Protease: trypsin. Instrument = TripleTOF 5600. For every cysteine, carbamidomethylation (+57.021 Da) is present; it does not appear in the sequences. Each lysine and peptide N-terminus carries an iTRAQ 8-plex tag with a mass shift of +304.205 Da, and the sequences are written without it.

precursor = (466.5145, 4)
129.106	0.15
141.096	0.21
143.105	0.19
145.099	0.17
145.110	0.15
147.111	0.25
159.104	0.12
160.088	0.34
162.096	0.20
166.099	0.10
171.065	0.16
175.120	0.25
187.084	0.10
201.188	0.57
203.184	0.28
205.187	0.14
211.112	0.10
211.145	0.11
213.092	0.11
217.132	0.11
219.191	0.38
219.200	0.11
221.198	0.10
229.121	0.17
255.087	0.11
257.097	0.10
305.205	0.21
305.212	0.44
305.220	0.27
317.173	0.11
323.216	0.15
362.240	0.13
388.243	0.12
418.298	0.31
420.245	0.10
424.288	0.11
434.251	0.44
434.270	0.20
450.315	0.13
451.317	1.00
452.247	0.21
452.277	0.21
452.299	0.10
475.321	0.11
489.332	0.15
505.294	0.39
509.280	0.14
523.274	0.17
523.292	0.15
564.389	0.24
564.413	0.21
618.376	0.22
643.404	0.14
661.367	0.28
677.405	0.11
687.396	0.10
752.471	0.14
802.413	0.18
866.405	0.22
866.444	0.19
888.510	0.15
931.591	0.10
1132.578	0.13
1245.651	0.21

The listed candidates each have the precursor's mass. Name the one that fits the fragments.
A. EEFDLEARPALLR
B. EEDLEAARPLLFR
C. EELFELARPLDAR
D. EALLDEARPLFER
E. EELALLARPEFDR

Answer: D
Compare the matched b and y ions: 2 for A, 2 for B, 2 for C, 9 for D and 2 for E.

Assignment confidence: 0.90
Fragment annotation:
175.120,y_1
661.367,y_5
888.510,y_7
509.280,y_8++
1132.578,y_9
1245.651,y_10
434.251,b_1
505.294,b_2
618.376,b_3
305.212,whole tag